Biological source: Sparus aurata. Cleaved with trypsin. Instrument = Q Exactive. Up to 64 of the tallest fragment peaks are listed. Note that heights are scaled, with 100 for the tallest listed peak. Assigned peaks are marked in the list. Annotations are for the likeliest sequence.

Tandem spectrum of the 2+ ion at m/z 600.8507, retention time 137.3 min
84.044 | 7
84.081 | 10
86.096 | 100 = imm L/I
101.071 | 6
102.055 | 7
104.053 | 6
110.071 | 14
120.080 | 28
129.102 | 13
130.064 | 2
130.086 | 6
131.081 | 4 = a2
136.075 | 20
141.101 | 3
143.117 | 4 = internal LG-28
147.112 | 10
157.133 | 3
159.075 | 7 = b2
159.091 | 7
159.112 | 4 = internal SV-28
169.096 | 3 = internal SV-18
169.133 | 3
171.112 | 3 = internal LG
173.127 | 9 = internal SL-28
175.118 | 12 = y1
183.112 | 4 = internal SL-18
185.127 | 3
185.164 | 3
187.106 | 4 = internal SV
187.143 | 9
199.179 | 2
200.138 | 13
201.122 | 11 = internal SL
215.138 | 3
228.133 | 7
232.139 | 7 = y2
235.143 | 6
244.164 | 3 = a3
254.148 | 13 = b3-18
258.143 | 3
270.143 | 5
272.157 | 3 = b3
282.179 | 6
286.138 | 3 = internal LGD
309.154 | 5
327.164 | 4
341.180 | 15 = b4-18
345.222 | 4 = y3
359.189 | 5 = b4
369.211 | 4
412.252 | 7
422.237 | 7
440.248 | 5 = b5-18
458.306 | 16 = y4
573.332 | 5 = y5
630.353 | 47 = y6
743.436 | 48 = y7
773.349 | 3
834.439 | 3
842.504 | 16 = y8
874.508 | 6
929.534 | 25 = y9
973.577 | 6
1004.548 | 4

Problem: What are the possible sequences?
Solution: ASLSVLGDILGR
Match confidence: 99%

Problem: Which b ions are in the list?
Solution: b2, b3 and b4.

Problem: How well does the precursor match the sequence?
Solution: The expected m/z is 600.8510, making the error -0.4 ppm.

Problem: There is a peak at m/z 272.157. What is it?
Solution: m/z 272.157 represents b3, namely the first 3 residues (ASL), charge 1+.